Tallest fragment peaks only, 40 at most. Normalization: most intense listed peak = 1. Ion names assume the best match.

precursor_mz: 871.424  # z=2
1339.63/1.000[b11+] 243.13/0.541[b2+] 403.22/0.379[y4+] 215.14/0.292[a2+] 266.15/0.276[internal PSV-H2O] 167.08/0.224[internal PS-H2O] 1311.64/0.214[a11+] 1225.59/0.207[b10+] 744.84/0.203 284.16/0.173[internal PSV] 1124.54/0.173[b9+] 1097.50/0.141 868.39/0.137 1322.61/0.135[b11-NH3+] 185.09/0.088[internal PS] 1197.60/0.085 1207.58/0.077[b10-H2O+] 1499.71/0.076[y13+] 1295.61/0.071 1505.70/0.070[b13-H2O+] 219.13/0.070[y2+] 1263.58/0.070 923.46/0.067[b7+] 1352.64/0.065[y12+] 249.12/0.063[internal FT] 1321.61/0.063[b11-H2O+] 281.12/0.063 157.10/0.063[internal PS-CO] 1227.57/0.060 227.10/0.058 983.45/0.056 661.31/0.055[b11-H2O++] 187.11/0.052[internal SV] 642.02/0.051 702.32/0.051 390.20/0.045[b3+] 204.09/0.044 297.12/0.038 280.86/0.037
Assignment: IEFTFERSNTNPSVT (secure, 99%)
Modified residues: none
Molecular formula: C76H116N20O27
Backbone bonds with an ion: 7 of 14
Protein: AP-1 complex subunit gamma-1 (Ap1g1, P22892)
Location: 717-731
Neutral mass: 1740.833 Da
Order not fixed by the main ion series: I1-E2, T4-R7, S8-N9, P12-S13, V14-T15

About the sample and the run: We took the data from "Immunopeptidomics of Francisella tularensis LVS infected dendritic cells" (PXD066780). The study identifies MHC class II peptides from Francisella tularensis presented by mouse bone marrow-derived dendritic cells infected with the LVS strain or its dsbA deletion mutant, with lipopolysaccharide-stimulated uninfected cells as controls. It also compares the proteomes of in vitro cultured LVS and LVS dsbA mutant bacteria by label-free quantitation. Take into account that no protease digestion was applied to these peptides. Data acquired on Q Exactive.